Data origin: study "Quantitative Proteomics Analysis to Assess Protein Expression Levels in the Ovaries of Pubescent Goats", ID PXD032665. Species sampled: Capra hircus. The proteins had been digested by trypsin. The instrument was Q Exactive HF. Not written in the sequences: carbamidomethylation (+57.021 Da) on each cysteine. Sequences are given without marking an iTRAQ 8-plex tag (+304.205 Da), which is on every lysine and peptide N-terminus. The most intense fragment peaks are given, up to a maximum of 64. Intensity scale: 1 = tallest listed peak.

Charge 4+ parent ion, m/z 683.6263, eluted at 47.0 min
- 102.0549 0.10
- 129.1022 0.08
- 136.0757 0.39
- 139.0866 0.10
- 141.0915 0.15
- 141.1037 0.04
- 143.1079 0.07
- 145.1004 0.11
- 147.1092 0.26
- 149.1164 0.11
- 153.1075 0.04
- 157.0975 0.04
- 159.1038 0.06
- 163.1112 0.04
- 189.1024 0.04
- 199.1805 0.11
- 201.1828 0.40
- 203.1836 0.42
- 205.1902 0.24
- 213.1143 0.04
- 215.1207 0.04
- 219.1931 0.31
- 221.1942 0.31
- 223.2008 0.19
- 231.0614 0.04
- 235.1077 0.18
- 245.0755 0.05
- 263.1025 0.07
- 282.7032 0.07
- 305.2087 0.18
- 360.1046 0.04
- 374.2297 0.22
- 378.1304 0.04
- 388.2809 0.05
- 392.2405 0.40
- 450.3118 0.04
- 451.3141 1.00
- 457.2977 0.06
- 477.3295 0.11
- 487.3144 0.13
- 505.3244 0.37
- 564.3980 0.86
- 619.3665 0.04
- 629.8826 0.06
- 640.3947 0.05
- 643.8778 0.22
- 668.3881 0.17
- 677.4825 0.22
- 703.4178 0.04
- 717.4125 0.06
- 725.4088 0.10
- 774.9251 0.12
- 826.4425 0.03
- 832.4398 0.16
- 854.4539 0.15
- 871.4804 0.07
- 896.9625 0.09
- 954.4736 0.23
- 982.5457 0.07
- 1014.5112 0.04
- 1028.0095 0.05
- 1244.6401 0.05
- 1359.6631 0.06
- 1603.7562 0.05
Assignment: SIYGEKFDDEN(deam)FILK (confidence 0.98)
Formula: C105[13C]21H195N26[15N]3O37; Calculated mass: 2730.4884 Da; Mass error: -4.5 ppm; Intensity explained: 58%; Bonds covered: 14 of 14; Observed mass: 2730.476 Da
Explained peaks:
- 102.0549 0.10 [imm E]
- 129.1022 0.08 [unknown]
- 136.0757 0.39 [imm Y]
- 139.0866 0.10 [unknown]
- 141.0915 0.15 [unknown]
- 141.1037 0.04 [unknown]
- 143.1079 0.07 [unknown]
- 145.1004 0.11 [unknown]
- 147.1092 0.26 [unknown]
- 149.1164 0.11 [unknown]
- 153.1075 0.04 [unknown]
- 157.0975 0.04 [unknown]
- 159.1038 0.06 [unknown]
- 163.1112 0.04 [unknown]
- 189.1024 0.04 [unknown]
- 199.1805 0.11 [unknown]
- 201.1828 0.40 [unknown]
- 203.1836 0.42 [unknown]
- 205.1902 0.24 [unknown]
- 213.1143 0.04 [unknown]
- 215.1207 0.04 [unknown]
- 219.1931 0.31 [unknown]
- 221.1942 0.31 [unknown]
- 223.2008 0.19 [unknown]
- 231.0614 0.04 [internal-DD]
- 235.1077 0.18 [internal-FD-CO]
- 245.0755 0.05 [internal-DE]
- 263.1025 0.07 [internal-FD]
- 282.7032 0.07 [y2++]
- 305.2087 0.18 [whole tag]
- 360.1046 0.04 [internal-DDE]
- 374.2297 0.22 [unknown]
- 378.1304 0.04 [internal-FDD]
- 388.2809 0.05 [unknown]
- 392.2405 0.40 [b1]
- 450.3118 0.04 [unknown]
- 451.3141 1.00 [y1]
- 457.2977 0.06 [unknown]
- 477.3295 0.11 [a2]
- 487.3144 0.13 [b2-H2O]
- 505.3244 0.37 [b2]
- 564.3980 0.86 [y2]
- 619.3665 0.04 [internal-GEK]
- 629.8826 0.06 [unknown]
- 640.3947 0.05 [a3]
- 643.8778 0.22 [b6++]
- 668.3881 0.17 [b3]
- 677.4825 0.22 [y3]
- 703.4178 0.04 [unknown]
- 717.4125 0.06 [b7++]
- 725.4088 0.10 [b4]
- 774.9251 0.12 [b8++]
- 826.4425 0.03 [unknown]
- 832.4398 0.16 [b9++]
- 854.4539 0.15 [b5]
- 871.4804 0.07 [unknown]
- 896.9625 0.09 [b10++]
- 954.4736 0.23 [b11++]
- 982.5457 0.07 [unknown]
- 1014.5112 0.04 [unknown]
- 1028.0095 0.05 [b12++]
- 1244.6401 0.05 [unknown]
- 1359.6631 0.06 [unknown]
- 1603.7562 0.05 [unknown]